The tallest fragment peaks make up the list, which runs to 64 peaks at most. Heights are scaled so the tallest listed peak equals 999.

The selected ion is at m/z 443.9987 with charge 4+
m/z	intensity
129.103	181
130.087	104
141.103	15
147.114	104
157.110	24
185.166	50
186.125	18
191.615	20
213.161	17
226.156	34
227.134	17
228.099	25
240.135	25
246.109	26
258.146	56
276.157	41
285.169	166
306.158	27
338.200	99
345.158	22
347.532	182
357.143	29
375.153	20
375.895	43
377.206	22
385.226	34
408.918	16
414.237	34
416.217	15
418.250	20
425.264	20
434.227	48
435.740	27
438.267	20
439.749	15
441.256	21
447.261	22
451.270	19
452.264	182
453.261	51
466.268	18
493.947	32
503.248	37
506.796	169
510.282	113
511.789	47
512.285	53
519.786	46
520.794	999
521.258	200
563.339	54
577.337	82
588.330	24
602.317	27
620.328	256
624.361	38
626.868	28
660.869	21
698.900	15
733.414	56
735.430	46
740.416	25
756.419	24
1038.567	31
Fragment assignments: 129.103: y1-H2O+, 130.087: y1-NH3+, 147.114: y1+, 185.166: internal-IV-CO, 191.615: b3++, 213.161: internal-IV, 226.156: internal-PK, 227.134: b4++, 228.099: internal-SGT-H2O, 246.109: internal-SGT, 258.146: y2-H2O+, 276.157: y2+, 285.169: b2+, 306.158: internal-PAH, 347.532: b10+++, 375.153: internal-SGTE, 377.206: y3+, 385.226: b11+++, 416.217: y4-H2O+, 418.250: b12+++, 425.264: a4+, 434.227: y4+, 435.740: y8++, 439.749: prec-NH3++++, 447.261: b13+++, 451.270: internal-PAGPK, 452.264: b9++, 453.261: b4+, 466.268: b14+++, 503.248: y5-H2O+, 510.282: b5+, 511.789: b10-H2O++, 512.285: b10-NH3++, 519.786: y10++, 520.794: b10++, 521.258: y5+, 577.337: b11++, 602.317: y6-H2O+, 620.328: y6+, 626.868: b12++, 660.869: y13++, 698.900: b14++, 733.414: y7+, 735.430: b7+, 740.416: b15-H2O++, 1038.567: y10+
First choice: RQPAGPKPAHIVSGTEK
Match probability: 99%
Calculated monoisotopic mass: 1771.9693 Da
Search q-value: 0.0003
Organism: Trichoplusia ni

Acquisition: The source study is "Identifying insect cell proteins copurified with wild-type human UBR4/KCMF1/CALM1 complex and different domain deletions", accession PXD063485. The biological source of the sample is Trichoplusia ni. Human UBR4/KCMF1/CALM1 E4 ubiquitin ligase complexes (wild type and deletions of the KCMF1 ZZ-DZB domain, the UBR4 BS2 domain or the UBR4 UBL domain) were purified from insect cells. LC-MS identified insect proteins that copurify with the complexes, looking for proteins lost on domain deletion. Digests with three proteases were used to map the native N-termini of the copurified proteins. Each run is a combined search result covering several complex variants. Sample details: strain: High Five cells; material: purified recombinant human UBR4/KCMF1/CALM1 complex with copurified insect proteins; extract: HisTrap affinity and size-exclusion purification. The proteins had been digested by trypsin. MS2 spectra: HCD, acquired on Orbitrap Exploris 480.